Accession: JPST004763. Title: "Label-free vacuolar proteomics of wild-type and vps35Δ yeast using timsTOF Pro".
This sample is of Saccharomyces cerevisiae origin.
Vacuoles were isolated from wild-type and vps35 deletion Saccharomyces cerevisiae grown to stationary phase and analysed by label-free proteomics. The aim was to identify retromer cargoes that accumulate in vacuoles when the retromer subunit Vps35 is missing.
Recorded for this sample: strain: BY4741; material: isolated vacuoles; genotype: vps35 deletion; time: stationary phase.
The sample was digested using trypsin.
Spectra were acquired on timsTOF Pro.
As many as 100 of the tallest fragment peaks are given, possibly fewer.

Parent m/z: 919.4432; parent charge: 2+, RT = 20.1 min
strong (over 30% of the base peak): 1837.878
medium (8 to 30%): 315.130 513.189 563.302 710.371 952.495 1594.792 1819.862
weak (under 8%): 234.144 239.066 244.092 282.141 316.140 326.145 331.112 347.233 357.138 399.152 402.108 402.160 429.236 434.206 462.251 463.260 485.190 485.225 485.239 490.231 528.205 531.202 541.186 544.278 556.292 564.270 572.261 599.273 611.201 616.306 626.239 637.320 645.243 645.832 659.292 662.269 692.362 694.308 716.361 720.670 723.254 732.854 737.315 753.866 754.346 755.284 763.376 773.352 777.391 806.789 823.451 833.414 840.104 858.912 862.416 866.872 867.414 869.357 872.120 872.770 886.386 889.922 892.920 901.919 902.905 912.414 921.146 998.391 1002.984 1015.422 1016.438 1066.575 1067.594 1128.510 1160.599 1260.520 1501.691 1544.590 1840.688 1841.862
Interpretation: NEASENQLEIFTDISK [99%]
Mods: none
Elemental formula: C78H124N20O31
Theoretical neutral mass: 1836.8741 Da
Error: -1.2 ppm
Backbone bonds with an ion: 12 of 15
Protein match: Nucleoporin NUP82 (NUP82, P40368)
Protein positions: 518-533
Residues whose order the peaks leave open: Q7-L8, D13-I14, S15-K16
Ion assignments:
| m/z | ion |
|---|---|
| 234.14 | y2 |
| 244.09 | b2 |
| 315.13 | b3 |
| 402.16 | b4 |
| 462.25 | y4 |
| 513.19 | b5-18 |
| 531.20 | b5 |
| 563.30 | y5 |
| 645.24 | b6 |
| 645.83 | y11-17^2+ |
| 692.36 | y6-18 |
| 710.37 | y6 |
| 753.87 | y13-17^2+ |
| 755.28 | b7-18 |
| 823.45 | y7 |
| 862.42 | y15^2+ |
| 869.36 | b8-17 |
| 886.39 | b8 |
| 952.50 | y8 |
| 998.39 | b9-17 |
| 1015.42 | b9 |
| 1128.51 | b10 |
| 1594.79 | y14 |
| 1837.88 | precursor |